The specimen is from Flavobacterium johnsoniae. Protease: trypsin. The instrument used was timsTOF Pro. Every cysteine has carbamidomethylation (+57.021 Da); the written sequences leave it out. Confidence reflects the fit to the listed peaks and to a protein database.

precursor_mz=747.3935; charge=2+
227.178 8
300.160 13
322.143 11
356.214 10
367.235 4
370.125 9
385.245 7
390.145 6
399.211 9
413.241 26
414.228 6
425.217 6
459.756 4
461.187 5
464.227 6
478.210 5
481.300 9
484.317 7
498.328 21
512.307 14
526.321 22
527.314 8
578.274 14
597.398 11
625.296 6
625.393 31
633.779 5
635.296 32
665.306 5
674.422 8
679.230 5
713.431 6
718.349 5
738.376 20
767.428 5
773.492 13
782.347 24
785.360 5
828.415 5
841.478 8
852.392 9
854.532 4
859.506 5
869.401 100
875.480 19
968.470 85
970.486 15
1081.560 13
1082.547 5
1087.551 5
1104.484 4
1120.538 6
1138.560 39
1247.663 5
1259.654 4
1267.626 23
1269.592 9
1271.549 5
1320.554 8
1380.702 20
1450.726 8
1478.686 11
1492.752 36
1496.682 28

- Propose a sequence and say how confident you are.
  ILEGIVSFGNTDTK (prob. 99%)

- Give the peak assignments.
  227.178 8 b2
300.160 13 ?
322.143 11 ?
356.214 10 b3
367.235 4 ?
370.125 9 ?
385.245 7 a4
390.145 6 ?
399.211 9 ?
413.241 26 b4
414.228 6 ?
425.217 6 ?
459.756 4 ?
461.187 5 ?
464.227 6 y4
478.210 5 ?
481.300 9 ?
484.317 7 ?
498.328 21 a5
512.307 14 ?
526.321 22 b5
527.314 8 ?
578.274 14 y5
597.398 11 a6
625.296 6 y12-H2O²⁺
625.393 31 b6
633.779 5 ?
635.296 32 y6
665.306 5 ?
674.422 8 ?
679.230 5 ?
713.431 6 ?
718.349 5 ?
738.376 20 p-H2O²⁺
767.428 5 ?
773.492 13 ?
782.347 24 ?
785.360 5 ?
828.415 5 ?
841.478 8 b8-H2O
852.392 9 ?
854.532 4 ?
859.506 5 b8
869.401 100 y8
875.480 19 ?
968.470 85 y9
970.486 15 ?
1081.560 13 y10
1082.547 5 ?
1087.551 5 ?
1104.484 4 ?
1120.538 6 ?
1138.560 39 y11
1247.663 5 ?
1259.654 4 ?
1267.626 23 y12
1269.592 9 ?
1271.549 5 ?
1320.554 8 ?
1380.702 20 y13
1450.726 8 ?
1478.686 11 ?
1492.752 36 ?
1496.682 28 ?

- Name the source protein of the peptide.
  GldE (gldE, Q9EZL7), residues 204 to 217; the same sequence is also encoded elsewhere (other genes: 2).

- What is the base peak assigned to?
  Ion y8 is the peak at m/z 869.401: the last 8 residues (SFGNTDTK), charge 1+.

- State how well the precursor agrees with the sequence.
  m/z (calc) = 747.3959; error = -3.3 ppm.